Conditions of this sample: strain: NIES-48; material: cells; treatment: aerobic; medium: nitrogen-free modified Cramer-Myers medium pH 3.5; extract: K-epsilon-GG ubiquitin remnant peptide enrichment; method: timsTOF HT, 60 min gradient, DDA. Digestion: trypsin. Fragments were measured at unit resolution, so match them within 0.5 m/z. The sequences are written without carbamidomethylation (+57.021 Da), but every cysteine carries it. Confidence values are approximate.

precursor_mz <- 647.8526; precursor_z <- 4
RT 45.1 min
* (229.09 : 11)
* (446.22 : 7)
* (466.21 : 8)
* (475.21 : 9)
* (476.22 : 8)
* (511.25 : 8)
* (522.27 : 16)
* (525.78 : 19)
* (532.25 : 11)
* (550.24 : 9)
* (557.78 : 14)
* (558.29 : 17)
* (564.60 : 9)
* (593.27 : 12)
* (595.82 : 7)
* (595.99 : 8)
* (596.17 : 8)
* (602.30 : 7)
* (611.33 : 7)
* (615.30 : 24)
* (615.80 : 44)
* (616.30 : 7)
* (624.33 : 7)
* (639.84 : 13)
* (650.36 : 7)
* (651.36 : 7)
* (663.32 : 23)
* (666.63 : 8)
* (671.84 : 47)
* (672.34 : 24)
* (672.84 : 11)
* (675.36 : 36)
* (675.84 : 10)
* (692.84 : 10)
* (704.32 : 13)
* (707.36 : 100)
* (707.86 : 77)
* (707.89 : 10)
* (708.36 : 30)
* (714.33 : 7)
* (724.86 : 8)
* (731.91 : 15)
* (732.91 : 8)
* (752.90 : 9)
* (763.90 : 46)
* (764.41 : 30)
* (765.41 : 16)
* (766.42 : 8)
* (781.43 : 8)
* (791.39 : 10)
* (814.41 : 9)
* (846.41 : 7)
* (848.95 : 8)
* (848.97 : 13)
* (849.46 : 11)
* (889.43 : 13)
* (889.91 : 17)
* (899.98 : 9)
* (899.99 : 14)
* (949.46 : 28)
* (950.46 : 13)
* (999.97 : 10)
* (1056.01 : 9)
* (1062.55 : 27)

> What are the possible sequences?
SVHEPLQTGLIAIDAM[Oxidation]IPIGRGQR (0.99)

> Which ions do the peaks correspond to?
557.78 [y10++] | 671.84 [y12++ +ID] | 707.36 [y13++ +A] | 763.90 [y14++ +I] | 848.97 [y16++ +GL] | 899.99 [y17++ +T] | 550.24 [b5] | 663.32 [b6 +L] | 791.39 [b7 +Q] | 949.46 [b9 +TG] | 475.21 [b9++] | 1062.55 [b10 +L] | 624.33 [b12++ +IA] | 522.27 [y9++ or a5] | 532.25 [b5-H2O or b10++] | 615.80 [y11++ or b12-NH3++] | 950.46 [b9 isotope]

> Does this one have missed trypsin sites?
missed=1; after R21.

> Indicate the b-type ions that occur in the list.
b5, b6, b7, b9, b10 and b12.